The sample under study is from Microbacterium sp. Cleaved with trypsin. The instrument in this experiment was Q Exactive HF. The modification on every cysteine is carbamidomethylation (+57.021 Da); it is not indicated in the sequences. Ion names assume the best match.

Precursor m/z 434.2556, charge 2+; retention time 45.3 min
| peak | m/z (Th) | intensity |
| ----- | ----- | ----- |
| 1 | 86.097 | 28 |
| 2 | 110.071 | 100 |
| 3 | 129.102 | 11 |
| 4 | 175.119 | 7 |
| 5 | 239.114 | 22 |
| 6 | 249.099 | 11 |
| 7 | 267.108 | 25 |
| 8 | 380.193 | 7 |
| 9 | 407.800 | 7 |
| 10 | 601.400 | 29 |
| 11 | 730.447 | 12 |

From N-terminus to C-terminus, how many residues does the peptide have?
Number of residues: 7.

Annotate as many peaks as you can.
175.119 -> y1 +R; 601.400 -> y5; 730.447 -> y6 +E; 267.108 -> b2 +HE; 380.193 -> b3 +I; 249.099 -> b2-H2O; 239.114 -> a2; 86.097 -> immonium L/I; 110.071 -> immonium H

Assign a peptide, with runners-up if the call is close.
HEIISLR, 99%

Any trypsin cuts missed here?
Missed cleavages: none.

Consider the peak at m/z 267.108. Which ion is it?
At m/z 267.108 the ion is b2, which denotes the first 2 residues (HE), charge 1+.